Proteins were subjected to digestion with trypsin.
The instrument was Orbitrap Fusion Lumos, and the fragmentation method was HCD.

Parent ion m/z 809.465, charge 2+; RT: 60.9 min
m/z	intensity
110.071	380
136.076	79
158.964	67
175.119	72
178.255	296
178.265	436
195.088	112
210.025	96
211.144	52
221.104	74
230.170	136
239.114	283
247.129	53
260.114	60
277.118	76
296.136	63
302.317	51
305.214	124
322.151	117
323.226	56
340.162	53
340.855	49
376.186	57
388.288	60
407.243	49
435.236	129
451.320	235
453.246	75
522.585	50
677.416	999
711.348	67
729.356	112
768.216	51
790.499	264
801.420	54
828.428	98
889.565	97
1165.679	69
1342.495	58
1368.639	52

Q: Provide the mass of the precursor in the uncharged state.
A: M = (m/z − 1.00728) × 2 = 1616.915 Da.

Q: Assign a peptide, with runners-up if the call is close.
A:
1. HTTIFEVLPEK[+304.2071] (prob. 99%)

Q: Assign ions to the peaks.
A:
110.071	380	imm(H)
136.076	79	?
158.964	67	?
175.119	72	?
178.255	296	?
178.265	436	?
195.088	112	?
210.025	96	?
211.144	52	int LP
221.104	74	b(2)-H2O
230.170	136	?
239.114	283	b(2)
247.129	53	?
260.114	60	?
277.118	76	int FE
296.136	63	?
302.317	51	?
305.214	124	tag ion
322.151	117	b(3)-H2O
323.226	56	?
340.162	53	b(3)
340.855	49	?
376.186	57	int FEV
388.288	60	?
407.243	49	?
435.236	129	b(4)-H2O
451.320	235	y(1)
453.246	75	b(4)
522.585	50	?
677.416	999	y(3)
711.348	67	b(6)-H2O
729.356	112	b(6)
768.216	51	?
790.499	264	y(4)
801.420	54	?
828.428	98	b(7)
889.565	97	y(5)
1165.679	69	y(7)
1342.495	58	?
1368.639	52	?

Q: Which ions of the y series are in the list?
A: y1, y3, y4, y5 and y7.

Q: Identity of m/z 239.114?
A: Identity of m/z 239.114: b(2) - the first 2 residues (HT), charge 1+.

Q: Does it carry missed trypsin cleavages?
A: Zero.